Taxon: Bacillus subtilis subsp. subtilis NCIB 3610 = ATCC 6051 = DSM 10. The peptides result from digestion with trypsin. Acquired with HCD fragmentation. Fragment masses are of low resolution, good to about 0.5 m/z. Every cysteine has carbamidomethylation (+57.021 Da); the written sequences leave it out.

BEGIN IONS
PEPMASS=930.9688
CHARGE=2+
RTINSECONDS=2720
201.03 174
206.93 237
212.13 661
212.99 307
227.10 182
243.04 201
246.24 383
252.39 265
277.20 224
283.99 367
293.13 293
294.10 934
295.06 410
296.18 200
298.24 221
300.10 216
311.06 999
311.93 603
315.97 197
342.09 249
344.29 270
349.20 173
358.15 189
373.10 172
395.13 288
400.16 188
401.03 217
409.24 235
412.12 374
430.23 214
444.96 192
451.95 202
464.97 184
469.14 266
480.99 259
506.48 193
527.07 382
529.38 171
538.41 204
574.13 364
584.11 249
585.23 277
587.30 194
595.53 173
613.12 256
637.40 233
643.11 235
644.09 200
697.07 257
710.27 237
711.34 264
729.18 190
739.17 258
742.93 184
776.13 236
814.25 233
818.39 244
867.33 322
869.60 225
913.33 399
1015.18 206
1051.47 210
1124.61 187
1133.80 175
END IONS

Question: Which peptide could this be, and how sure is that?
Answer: NPVTGPEDLEATVEYVK [almost certain, 99%]

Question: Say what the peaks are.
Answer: 311.06 -> b3; 294.10 -> b3-NH3; 212.13 -> b2; 246.24 -> y2; 412.12 -> b4; 293.13 -> b3-H2O; 395.13 -> b4-NH3; 469.14 -> b5; 409.24 -> y3; 637.40 -> y5; 1051.47 -> y9